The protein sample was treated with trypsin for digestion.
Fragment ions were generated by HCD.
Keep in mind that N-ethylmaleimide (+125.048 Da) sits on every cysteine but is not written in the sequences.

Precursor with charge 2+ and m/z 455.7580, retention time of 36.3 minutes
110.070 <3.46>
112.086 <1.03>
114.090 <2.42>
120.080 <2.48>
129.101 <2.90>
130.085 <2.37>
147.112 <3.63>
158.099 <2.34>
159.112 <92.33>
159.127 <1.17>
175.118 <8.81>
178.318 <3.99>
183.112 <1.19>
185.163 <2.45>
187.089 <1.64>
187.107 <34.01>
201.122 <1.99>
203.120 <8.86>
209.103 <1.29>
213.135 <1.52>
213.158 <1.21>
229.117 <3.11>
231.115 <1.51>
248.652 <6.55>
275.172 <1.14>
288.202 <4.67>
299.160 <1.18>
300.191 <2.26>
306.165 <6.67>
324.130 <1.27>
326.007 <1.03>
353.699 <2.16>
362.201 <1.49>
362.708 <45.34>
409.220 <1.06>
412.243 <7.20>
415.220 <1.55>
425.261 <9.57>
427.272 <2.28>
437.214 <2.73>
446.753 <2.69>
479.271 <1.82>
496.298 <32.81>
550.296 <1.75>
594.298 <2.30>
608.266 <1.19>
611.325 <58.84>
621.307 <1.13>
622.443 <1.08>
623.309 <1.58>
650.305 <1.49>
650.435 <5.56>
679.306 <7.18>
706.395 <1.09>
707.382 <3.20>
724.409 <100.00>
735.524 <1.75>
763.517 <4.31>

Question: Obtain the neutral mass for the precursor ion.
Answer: Computed: 909.501 Da. Method: (m/z − 1.00728) × 2.

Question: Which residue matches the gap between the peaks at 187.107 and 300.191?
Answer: The observed gap, 113.084, agrees with the residue mass of leucine or isoleucine (L/I), 113.084.

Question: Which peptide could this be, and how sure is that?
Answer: SVLDAHLR
How sure: very strong

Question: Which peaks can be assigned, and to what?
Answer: 175.118 -> y1, 288.202 -> y2, 425.261 -> y3, 496.298 -> y4, 248.652 -> y4(2+), 611.325 -> y5, 306.165 -> y5(2+), 724.409 -> y6, 362.708 -> y6(2+), 412.243 -> y7(2+), 187.107 -> b2, 300.191 -> b3, 415.220 -> b4, 623.309 -> b6, 479.271 -> y4-17, 594.298 -> y5-17, 706.395 -> y6-18, 707.382 -> y6-17, 353.699 -> y6-18(2+), 159.112 -> a2, 446.753 -> precursor-18(2+), 185.163 -> internal-VL-28, 201.122 -> internal-LD-28, 209.103 -> internal-AH, 213.158 -> internal-VL, 229.117 -> internal-LD, 324.130 -> internal-DAH, 437.214 -> internal-LDAH, 110.070 -> imm. H, 112.086 -> imm. R-17

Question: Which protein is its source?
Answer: Eukaryotic translation initiation factor 3 subunit F (RHTO0S_02e01442g, A0A061AGY6, Rhodotorula toruloides), residues 32 to 39; the same sequence is also encoded elsewhere (other genes: 2).

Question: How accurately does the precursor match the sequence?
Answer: Referenced to the computed m/z of 455.7589, the error is -1.9 ppm.

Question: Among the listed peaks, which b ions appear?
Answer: b2, b3, b4 and b6.